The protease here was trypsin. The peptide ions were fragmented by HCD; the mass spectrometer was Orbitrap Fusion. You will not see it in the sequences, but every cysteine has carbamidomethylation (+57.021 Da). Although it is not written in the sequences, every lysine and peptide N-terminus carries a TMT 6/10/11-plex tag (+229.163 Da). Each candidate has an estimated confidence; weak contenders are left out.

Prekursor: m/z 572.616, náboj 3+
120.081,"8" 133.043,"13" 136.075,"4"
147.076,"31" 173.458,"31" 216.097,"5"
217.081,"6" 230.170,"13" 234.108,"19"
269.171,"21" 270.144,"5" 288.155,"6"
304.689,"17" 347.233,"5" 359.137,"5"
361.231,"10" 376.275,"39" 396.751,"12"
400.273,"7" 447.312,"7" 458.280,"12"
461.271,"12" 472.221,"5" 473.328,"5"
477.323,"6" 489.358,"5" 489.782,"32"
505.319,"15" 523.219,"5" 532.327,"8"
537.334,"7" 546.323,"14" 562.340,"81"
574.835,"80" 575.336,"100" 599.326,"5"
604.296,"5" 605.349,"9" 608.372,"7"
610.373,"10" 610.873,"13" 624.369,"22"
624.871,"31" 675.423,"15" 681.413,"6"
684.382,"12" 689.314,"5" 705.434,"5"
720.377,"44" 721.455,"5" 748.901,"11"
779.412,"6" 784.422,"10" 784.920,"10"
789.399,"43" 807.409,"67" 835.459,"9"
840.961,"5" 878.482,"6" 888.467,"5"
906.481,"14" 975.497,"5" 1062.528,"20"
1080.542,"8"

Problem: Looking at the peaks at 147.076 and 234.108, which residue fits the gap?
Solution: The interval measures 87.032 and matches serine (S), residue mass 87.032.

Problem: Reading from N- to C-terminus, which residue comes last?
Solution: Glutamine (Q)

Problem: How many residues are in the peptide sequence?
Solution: 14 residues in total.

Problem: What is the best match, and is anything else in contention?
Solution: IDFDSVSSIMASSQ
Certainty: 99%
Also possible: n/a

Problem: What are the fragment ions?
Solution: {"imm. F": 120.081, "y(1)": 147.076, "y(2)-H2O": 216.097, "y(2)-NH3": 217.081, "intact tag": 230.170, "y(2)": 234.108, "internal SSI-H2O": 270.144, "internal SSI": 288.155, "b(2)": 458.280, "y(5)": 523.219, "b(3)": 605.349, "b(4)": 720.377, "a(5)": 779.412, "b(5)-H2O": 789.399, "b(5)": 807.409, "a(6)": 878.482, "b(6)-H2O": 888.467, "b(6)": 906.481, "b(7)-H2O": 975.497, "b(8)-H2O": 1062.528, "b(8)": 1080.542}

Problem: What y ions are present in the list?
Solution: y1, y2 and y5.